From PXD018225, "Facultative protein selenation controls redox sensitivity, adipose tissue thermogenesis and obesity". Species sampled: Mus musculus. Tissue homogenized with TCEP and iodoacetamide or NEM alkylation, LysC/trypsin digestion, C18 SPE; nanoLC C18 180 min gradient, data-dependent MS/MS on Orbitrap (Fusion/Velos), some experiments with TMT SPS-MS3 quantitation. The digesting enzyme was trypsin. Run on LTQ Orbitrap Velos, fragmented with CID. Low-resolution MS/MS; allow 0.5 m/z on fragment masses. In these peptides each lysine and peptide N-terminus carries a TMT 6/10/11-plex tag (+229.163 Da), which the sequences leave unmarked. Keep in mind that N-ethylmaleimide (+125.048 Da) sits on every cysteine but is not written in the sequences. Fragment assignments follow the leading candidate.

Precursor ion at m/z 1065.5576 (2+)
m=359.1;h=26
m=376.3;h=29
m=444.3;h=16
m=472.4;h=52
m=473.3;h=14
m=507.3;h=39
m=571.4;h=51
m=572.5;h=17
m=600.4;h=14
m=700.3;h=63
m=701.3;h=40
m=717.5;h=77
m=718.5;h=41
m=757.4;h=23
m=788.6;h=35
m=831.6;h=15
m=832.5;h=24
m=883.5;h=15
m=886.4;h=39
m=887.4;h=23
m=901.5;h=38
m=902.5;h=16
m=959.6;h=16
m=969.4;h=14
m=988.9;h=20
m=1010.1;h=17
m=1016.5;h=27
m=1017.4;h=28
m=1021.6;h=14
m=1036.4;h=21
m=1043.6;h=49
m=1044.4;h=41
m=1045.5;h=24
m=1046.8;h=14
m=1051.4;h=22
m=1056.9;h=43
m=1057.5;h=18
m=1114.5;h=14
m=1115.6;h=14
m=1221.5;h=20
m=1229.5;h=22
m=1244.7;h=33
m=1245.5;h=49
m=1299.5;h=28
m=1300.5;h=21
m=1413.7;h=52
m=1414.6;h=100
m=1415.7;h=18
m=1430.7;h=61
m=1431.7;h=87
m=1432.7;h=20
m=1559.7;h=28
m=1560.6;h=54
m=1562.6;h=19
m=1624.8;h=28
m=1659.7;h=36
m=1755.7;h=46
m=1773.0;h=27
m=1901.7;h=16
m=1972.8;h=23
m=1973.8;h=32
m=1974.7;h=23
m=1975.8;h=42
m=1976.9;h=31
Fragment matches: y1+ +K 376.3, y2+ +M 507.3, y4+ +PL 717.5, y5+ +N 831.6, y7+ +GA 959.6, y8+ +G 1016.5, y9+ +C 1244.7, y11+ +GE 1430.7, y12+ +E 1559.7, b1+ +E 359.1, b2+ +L 472.4, b3+ +V 571.4, b4+ +E 700.3, b5+ +G 757.4, b6+ +E 886.4, b7+ +C 1114.5, b10+ +GGA 1299.5, b11+ +N 1413.7, a2+ 444.3, prec-H2O++ 1056.9, prec-NH3++ 1057.5, b2+ isotope 473.3, b3+ isotope 572.5, y4+ isotope 718.5, b6+ isotope 887.4, b10+ isotope 1300.5
Peptide candidates:
  ELVEGECGGANPLMK, probability 99%
Formula: C86[13C]8H154N20[15N]2O29S2; Calculated monoisotopic mass: 2129.0903 Da; Precursor mass error: +4.9 ppm; Share of listed intensity explained: 43%; Cleavages seen: 12 of 14; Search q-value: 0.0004; Protein: Peroxisomal targeting signal 1 receptor (Pex5, O09012); Location: 5-19; Measured neutral mass: 2129.101 Da; Residues whose order the peaks leave open: G9-A10, P12-L13